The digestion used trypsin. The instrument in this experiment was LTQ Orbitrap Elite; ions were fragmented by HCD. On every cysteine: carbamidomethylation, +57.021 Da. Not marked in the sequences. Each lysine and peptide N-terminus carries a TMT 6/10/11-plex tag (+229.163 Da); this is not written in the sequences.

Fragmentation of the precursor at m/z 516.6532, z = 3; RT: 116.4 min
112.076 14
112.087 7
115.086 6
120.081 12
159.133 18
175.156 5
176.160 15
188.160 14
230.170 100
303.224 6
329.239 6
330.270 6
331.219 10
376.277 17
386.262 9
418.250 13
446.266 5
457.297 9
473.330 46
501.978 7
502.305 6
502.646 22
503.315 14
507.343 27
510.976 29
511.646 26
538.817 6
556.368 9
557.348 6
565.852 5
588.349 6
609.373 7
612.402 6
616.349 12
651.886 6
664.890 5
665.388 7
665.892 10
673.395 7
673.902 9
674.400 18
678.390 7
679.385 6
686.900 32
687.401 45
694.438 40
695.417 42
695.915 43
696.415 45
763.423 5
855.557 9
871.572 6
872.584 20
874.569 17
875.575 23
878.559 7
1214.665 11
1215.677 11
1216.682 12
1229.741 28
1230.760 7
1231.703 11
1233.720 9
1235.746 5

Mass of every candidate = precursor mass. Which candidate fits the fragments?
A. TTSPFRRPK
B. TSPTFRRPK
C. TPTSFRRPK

(B)

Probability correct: 0.99
Fragment matches: y_1 = 376.277; y_2 = 473.330; y_7++ = 565.852; y_8++ = 609.373; b_1 = 331.219; b_2 = 418.250; b_4 = 616.349; b_5 = 763.423; y_3-NH3 = 612.402; y_7-NH3++ = 557.348; a_1 = 303.224; precursor-NH3+++ = 510.976; imm R-NH3 = 112.087; imm F = 120.081; intact tag = 230.170